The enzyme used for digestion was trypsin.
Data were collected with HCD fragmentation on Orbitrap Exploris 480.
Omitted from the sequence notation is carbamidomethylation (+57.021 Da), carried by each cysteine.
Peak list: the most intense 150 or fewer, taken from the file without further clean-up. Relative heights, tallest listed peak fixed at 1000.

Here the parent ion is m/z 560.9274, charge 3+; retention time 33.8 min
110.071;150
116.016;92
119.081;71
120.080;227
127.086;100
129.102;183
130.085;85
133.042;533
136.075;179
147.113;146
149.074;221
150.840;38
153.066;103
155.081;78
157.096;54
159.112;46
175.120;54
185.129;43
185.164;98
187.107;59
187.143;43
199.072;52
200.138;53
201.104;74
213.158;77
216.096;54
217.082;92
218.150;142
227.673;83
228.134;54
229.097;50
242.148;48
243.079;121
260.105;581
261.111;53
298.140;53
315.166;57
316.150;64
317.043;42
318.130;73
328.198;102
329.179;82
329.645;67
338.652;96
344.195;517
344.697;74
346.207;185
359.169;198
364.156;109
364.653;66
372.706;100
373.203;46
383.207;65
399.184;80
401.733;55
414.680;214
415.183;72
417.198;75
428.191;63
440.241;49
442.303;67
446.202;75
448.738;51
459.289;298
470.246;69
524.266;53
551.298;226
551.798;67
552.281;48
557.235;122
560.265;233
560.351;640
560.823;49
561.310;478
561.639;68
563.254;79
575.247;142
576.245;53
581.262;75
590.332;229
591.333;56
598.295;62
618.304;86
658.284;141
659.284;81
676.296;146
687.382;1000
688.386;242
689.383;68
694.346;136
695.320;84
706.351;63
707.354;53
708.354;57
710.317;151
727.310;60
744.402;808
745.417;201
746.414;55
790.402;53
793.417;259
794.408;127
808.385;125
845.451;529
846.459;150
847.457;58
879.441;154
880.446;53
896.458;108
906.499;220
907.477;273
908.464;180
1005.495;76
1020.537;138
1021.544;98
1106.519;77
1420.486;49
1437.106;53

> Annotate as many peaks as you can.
{"147.113": "y1", "218.150": "y2", "346.207": "y3", "459.289": "y4", "590.332": "y5", "687.382": "y6", "344.195": "y6++", "744.402": "y7", "372.706": "y7++", "845.451": "y8", "1005.495": "y9", "1106.519": "y10", "260.105": "b2", "359.169": "b3", "446.202": "b4", "575.247": "b5", "676.296": "b6", "129.102": "y1-H2O", "130.085": "y1-NH3", "200.138": "y2-H2O", "328.198": "y3-H2O", "329.179": "y3-NH3", "243.079": "b2-NH3", "428.191": "b4-H2O", "557.235": "b5-H2O", "658.284": "b6-H2O", "127.086": "int. GP-CO", "155.081": "int. GP", "159.112": "int. VS-CO", "187.107": "int. VS", "199.072": "int. SE-H2O", "217.082": "int. SE", "228.134": "int. QV", "242.148": "int. LQ", "298.140": "int. VSE-H2O", "315.166": "int. QVS", "316.150": "int. VSE", "318.130": "int. SET", "417.198": "int. VSET", "133.042": "imm(C(cam))", "261.111": "b2 iso1", "344.697": "y6++ iso1", "576.245": "b5 iso1", "591.333": "y5 iso1", "659.284": "b6-H2O iso1", "688.386": "y6 iso1", "846.459": "y8 iso1", "847.457": "y8 iso2"}

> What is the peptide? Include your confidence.
  MQVSETCTGPMLQAK 99%

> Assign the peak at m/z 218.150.
The ion y2 accounts for m/z 218.150: the last 2 residues (AK), charge 1+.

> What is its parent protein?
Protein POF1B (POF1B, Q8WVV4), residues 438 to 452.

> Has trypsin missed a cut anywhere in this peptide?
Missed sites: 0.

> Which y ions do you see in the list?
y1, y2, y3, y4, y5, y6, y7, y8, y9 and y10.